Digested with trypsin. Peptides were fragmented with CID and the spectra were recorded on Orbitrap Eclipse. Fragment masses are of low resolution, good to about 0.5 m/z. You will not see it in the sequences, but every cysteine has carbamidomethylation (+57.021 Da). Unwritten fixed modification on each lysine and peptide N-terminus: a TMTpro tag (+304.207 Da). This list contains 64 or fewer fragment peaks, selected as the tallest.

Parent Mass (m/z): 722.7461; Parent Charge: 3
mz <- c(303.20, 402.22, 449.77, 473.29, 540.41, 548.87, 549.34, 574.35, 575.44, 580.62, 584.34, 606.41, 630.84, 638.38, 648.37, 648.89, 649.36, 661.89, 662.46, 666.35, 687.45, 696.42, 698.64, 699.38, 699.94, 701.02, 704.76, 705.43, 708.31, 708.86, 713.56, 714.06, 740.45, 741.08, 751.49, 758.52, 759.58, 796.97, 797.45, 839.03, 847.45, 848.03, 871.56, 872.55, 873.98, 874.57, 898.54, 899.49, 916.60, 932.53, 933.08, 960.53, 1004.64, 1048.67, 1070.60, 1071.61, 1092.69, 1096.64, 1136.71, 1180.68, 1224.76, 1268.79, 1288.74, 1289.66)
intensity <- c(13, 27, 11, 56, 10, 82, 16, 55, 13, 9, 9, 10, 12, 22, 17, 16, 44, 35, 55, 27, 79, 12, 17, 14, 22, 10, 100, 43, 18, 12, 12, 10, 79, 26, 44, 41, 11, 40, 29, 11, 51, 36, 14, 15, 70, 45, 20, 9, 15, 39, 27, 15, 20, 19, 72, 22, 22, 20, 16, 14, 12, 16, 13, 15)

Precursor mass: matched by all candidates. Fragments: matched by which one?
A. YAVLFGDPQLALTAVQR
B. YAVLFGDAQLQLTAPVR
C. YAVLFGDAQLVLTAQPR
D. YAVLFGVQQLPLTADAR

A, YAVLFGDPQLALTAVQR.

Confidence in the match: secure
Matched peaks:
y2+ 303.20
y3+ 402.22
y4+ 473.29
y10++ 548.87
y5+ 574.35
y5+ 13C 575.44
b8++ 584.34
y11++ 606.41
b3+ 638.38
b9++ 648.37
y6+ 687.45
b10++ 704.76
y13++ 708.31
b11++ 740.45
b4+ 751.49
y7+ 758.52
y7+ 13C 759.58
b12++ 796.97
b13++ 847.45
y8+ 871.56
b14-H2O++ 873.98
b5+ 898.54
b5+ 13C 899.49
b15++ 932.53
b7+ 1070.60
b7+ 13C 1071.61
y10+ 1096.64
y12+ 1268.79